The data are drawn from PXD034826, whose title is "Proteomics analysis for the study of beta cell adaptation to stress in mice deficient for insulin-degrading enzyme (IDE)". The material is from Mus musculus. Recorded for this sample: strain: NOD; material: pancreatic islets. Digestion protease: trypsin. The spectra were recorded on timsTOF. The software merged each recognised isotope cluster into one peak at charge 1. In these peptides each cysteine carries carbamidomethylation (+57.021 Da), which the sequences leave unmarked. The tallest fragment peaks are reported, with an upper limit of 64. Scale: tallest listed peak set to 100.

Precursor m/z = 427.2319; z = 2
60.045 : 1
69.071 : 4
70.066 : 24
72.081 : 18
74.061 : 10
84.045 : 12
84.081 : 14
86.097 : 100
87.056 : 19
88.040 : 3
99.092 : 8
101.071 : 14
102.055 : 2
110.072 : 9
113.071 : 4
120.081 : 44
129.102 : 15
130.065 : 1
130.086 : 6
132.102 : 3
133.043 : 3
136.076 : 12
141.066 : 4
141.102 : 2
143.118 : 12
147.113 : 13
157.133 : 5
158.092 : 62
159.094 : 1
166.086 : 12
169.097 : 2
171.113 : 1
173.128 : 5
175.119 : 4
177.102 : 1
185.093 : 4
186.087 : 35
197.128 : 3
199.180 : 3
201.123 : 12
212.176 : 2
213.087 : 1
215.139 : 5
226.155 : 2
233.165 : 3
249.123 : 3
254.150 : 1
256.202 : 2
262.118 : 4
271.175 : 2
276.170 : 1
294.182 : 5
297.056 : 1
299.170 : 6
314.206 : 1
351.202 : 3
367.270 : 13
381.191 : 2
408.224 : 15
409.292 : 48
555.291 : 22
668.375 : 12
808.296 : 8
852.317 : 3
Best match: GQINFFK, likely
Precursor neutral mass: 852.449 Da
Peak identities: 86.097 Imm-L/I, 158.092 a2, 120.081 Imm-F, 186.087 b2, 555.291 y4, 87.056 Imm-N, 129.102 y1-H2O, 84.081 Imm-K-NH3, 101.071 Imm-Q, 147.113 y1, 668.375 y5, 84.045 Imm-Q-NH3, 130.086 y1-NH3, 299.170 b3, 294.182 y2, 262.118 int. NF, 271.175 a3, 159.094 a2 M+1, 276.170 y2-H2O